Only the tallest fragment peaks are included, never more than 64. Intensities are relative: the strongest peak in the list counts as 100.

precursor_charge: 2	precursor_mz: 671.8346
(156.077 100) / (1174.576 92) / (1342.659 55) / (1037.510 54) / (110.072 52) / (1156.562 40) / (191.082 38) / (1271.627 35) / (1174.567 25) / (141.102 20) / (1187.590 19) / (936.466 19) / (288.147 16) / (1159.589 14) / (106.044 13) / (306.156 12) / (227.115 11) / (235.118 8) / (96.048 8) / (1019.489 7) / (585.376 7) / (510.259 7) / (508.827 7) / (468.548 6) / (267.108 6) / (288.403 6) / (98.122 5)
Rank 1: APHTGRPGPTGSAH, 90%
PTMs: none
Formula: C56H87N21O18
Precursor error: +0.6 ppm
Share of listed intensity explained: 70%
Backbone bonds with an ion: 6 of 13
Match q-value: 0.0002
From protein: Molybdopterin adenylyltransferase (mog, A0ABY3Z554)
Ion assignments: 156.077: y1; 227.115: y2; 936.466: y10; 1037.510: y11; 1174.567: y12; 1271.627: y13; 306.156: b3; 1187.590: b13; 1019.489: y11-H2O; 510.259: y11-H2O++; 1156.562: y12-H2O; 288.147: b3-H2O; 141.102: a2; 1342.659: parent; 235.118: int(PH); 110.072: Imm-H

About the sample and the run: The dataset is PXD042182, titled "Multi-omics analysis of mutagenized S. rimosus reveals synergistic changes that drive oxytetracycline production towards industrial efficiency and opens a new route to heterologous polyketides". Sampled organism(s): Streptomyces rimosus subsp. rimosus. Sample details: material: cells. The proteins underwent trypsin digestion. Instrument = Q Exactive HF. Where isotope peaks gave a fragment's charge, it was converted to its singly charged m/z.